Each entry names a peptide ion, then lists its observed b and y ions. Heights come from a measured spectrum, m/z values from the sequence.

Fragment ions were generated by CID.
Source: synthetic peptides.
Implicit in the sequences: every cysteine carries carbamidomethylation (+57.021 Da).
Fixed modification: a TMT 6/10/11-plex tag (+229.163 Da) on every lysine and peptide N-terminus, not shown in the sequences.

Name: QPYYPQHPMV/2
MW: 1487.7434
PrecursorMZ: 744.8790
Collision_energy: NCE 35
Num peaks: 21
249.13 4 y_2
346.18 37 y_3
358.23 21 b_1
436.21 2 y_7(2+)
455.28 2 b_2
483.24 8 y_4
517.74 1 y_8(2+)
566.27 1 y_9(2+)
572.29 86 b_7(2+)
611.30 2 y_5
618.34 12 b_3
620.82 13 b_8(2+)
686.34 96 b_9(2+)
708.35 31 y_6
781.41 69 b_4
871.41 5 y_7
878.46 3 b_5
1006.52 78 b_6
1131.53 28 y_9
1143.58 100 b_7
1240.63 13 b_8

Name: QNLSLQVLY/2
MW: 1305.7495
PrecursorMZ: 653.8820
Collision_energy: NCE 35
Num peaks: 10
295.17 42 y_2
394.23 8 y_3
472.27 8 b_2
522.29 17 y_4
585.36 17 b_3
635.38 8 y_5
672.39 8 b_4
785.47 25 b_5
913.53 42 b_6
1012.60 100 b_7

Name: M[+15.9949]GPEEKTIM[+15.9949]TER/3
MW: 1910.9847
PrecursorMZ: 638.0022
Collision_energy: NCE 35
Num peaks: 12
562.32 33 y_7(2+)
573.82 17 b_6(2+)
624.34 17 b_7(2+)
626.84 50 y_8(2+)
660.32 33 b_4
680.88 33 b_8(2+)
739.89 17 y_10(2+)
754.40 17 b_9(2+)
768.40 50 y_11(2+)
789.37 17 b_5
804.92 33 b_10(2+)
869.44 100 b_11(2+)

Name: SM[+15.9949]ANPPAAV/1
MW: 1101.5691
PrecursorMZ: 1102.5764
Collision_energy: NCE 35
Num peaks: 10
317.20 1 b_1
454.27 28 y_5
464.24 5 b_2
535.27 9 b_3
568.31 3 y_6
649.32 100 b_4
746.37 15 b_5
786.38 1 y_8
914.46 30 b_7
985.50 55 b_8